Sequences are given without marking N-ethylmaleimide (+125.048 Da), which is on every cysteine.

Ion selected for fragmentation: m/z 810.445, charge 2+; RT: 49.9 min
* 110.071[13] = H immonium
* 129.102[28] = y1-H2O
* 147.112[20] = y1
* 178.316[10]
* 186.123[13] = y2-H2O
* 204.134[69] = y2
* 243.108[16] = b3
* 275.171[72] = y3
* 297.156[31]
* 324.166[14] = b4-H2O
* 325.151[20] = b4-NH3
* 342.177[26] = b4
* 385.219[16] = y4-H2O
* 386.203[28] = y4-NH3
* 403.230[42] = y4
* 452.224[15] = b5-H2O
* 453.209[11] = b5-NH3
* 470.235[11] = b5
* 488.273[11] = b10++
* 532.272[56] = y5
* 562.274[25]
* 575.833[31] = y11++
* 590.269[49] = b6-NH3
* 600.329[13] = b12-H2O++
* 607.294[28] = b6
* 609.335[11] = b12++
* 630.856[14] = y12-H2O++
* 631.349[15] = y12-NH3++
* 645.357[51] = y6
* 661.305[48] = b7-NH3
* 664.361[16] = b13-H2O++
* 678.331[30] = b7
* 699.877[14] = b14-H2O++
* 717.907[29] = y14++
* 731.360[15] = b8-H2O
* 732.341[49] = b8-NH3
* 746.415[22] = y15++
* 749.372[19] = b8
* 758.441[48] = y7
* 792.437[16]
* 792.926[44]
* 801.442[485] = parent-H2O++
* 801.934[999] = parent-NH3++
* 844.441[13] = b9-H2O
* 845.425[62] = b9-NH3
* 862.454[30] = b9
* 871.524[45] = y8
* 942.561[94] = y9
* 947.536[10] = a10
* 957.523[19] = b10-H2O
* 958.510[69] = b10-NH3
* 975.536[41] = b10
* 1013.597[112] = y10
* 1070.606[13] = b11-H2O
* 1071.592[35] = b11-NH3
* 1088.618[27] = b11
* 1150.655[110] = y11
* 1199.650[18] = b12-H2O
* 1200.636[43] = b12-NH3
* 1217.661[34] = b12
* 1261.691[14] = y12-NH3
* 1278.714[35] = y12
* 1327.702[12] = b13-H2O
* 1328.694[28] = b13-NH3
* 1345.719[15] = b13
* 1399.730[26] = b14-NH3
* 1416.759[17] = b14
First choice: QGGVQHAALLLEQAGK
Probability correct: 99%
Modifications: none; Molecular formula: C70H118N22O22; Cleavages seen: 15 of 15; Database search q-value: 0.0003; Order not shown by the fragments: none

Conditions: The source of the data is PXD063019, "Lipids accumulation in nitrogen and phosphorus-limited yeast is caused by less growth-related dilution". The study's record names Yarrowia lipolytica and Rhodotorula toruloides. The sample: strain: IFO0880; material: cells; method: label-free data-dependent acquisition, Orbitrap Fusion Lumos. Proteolytic enzyme: trypsin. Which fragmentation method? HCD.